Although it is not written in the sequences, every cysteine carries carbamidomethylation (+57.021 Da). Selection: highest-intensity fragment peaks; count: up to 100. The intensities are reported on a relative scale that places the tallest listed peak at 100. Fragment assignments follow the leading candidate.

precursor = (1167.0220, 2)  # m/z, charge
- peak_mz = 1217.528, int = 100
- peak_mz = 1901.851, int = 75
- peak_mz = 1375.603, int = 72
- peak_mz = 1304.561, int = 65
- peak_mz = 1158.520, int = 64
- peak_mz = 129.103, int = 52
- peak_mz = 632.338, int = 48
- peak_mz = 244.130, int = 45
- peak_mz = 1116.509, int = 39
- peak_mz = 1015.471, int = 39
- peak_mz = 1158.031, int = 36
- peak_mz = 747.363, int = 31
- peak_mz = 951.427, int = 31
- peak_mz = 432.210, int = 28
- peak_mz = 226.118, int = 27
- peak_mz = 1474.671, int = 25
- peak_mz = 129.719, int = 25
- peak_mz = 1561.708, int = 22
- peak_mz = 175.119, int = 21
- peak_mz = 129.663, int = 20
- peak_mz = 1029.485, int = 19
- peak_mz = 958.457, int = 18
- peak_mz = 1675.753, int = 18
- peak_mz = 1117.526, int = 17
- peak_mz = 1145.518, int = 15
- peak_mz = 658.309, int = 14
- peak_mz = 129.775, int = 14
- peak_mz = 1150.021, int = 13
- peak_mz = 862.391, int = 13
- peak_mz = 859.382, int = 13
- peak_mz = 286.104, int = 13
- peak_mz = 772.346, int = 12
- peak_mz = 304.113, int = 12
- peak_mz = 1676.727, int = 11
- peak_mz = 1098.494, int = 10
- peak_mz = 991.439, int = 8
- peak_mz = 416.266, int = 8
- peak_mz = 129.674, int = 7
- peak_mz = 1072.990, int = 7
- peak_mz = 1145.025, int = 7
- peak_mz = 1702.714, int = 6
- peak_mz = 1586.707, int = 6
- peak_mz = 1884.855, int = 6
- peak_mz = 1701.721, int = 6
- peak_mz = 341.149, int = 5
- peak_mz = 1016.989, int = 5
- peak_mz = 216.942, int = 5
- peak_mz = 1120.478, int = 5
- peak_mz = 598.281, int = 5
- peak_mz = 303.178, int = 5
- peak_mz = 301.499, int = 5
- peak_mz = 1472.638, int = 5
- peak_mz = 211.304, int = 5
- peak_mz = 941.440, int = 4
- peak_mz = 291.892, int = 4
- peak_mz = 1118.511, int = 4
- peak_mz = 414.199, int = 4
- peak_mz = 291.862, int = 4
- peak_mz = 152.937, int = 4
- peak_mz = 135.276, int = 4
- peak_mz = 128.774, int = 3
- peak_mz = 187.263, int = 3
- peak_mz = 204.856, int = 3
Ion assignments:
ion	m/z
y1 +R	175.119
y2 +Q	303.178
y3 +L	416.266
y5 +SE	632.338
y6 +D	747.363
y7 +D	862.391
y8 +E	991.439
y9 +E	1120.478
y10 +P	1217.528
y11 +S	1304.561
y12 +A	1375.603
y13 +V	1474.671
y14 +S	1561.708
y15 +N	1675.753
y17 +PE	1901.851
y17²⁺	951.427
y18²⁺ +K	1015.471
y19²⁺ +D	1072.990
b3 +TSD	304.113
b4 +K	432.210
b6 +PE	658.309
b7 +N	772.346
b8 +S	859.382
b9 +V	958.457
b10 +A	1029.485
b11 +S	1116.509
b15	1586.707
b16 +D	1701.721
b3-H2O	286.104
b4-H2O	414.199
b11-H2O	1098.494
b12-H2O²⁺	598.281
p-H2O²⁺	1158.031
p-NH3²⁺	1158.520
int. DK	244.130
int. PEN	341.149
b16 13C	1702.714
Hits:
* TSDKPENSVASPEEDDSELQR (0.99)
Modifications: none
Elemental formula: C93H149N27O43
Precursor error: -0.3 ppm
Matched intensity: 78%
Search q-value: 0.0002
Protein match: Nuclear cap-binding protein subunit 3 (NCBP3, Q5ZM19)
Location: 543-563
Taxon: Gallus gallus
Observed mass: 2332.029 Da
Stretches of unproven order: T1-S2, P5-E6, S17-E18

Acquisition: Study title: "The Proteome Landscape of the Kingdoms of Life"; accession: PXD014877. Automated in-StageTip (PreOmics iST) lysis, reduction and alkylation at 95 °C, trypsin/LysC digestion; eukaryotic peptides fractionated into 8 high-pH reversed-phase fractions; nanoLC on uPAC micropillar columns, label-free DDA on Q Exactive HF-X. Sample details: organism: Gallus gallus; fraction: high-pH fraction 7. The digestion used trypsin. The fragments were produced by HCD.